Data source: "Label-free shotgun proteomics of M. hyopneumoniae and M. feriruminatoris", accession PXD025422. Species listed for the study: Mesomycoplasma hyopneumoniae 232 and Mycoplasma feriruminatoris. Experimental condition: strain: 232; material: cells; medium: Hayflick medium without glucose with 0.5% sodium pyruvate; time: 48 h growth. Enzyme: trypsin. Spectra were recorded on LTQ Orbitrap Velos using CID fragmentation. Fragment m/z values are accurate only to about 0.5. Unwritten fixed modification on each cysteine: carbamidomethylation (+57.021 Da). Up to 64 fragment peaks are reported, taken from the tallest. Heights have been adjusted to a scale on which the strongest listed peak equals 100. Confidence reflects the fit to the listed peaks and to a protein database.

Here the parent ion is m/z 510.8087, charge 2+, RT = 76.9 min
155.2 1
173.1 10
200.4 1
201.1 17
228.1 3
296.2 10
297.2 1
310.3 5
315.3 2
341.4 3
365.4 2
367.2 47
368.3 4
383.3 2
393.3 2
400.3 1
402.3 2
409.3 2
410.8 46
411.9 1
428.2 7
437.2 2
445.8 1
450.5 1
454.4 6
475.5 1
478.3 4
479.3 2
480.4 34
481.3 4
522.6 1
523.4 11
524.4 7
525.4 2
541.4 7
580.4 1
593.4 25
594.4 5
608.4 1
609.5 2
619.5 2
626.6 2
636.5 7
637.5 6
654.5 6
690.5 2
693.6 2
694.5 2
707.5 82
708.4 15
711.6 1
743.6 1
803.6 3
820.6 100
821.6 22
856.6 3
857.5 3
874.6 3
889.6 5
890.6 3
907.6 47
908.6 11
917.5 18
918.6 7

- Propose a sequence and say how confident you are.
  * LSINLIGYK: 0.99

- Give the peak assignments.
  a2 (173.1), b2 (201.1), b3-H2O (296.2), y2 (310.3), y3 (367.2), y3 M+1 (368.3), y7++ (410.8), b4 (428.2), y8++ (454.4), y4 (480.4), y4 M+1 (481.3), b5-H2O (523.4), b5 (541.4), y5 (593.4), y5 M+1 (594.4), b6-H2O (636.5), b6 (654.5), y6-NH3 (690.5), y6 (707.5), y6 M+1 (708.4), y7-NH3 (803.6), y7 (820.6), y7 M+1 (821.6), b8-H2O (856.6), b8 (874.6), y8-H2O (889.6), y8 (907.6), y8 M+1 (908.6)

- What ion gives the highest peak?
  That peak, m/z 820.6, is y7: the last 7 residues (INLIGYK), charge 1+.

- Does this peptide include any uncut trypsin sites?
  None were missed.

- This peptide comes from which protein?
  Surface lipoprotein (p65, Q5ZZN0, Mesomycoplasma hyopneumoniae), residues 245 to 253.